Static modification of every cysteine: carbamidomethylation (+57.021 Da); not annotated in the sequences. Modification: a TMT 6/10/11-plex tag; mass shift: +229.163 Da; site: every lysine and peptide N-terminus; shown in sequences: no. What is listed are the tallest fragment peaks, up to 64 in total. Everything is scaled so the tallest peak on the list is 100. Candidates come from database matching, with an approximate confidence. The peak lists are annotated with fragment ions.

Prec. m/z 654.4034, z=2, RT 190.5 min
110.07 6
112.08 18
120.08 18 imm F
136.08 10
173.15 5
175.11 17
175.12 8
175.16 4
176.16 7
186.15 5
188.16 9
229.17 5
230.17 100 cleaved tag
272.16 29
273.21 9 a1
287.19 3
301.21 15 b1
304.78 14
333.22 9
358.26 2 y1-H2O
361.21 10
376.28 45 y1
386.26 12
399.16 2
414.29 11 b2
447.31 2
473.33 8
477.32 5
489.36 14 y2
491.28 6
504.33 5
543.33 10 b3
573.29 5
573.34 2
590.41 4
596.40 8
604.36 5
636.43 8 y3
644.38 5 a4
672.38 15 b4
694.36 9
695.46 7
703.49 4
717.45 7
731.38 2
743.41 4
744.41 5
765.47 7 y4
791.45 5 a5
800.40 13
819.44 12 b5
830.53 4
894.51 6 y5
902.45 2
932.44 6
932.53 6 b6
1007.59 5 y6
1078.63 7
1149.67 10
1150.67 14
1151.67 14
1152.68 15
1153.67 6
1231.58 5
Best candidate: ALEEFLK (0.99)
PTMs: only the fixed ones
Theoretical neutral mass: 1306.7902 Da
Explained intensity: 45%
Cleavages seen: 6 of 6
Observed mass: 1306.792 Da
Residues whose order the peaks leave open: none

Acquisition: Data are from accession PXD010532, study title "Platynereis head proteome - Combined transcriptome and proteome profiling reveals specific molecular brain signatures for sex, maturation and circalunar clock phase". The sample originates from Platynereis dumerilii. The sample: material: head; time: immature; mixed in run: new moon and free-running full moon, immature heads. Proteolytic enzyme: trypsin. Data were collected with HCD fragmentation on Q Exactive.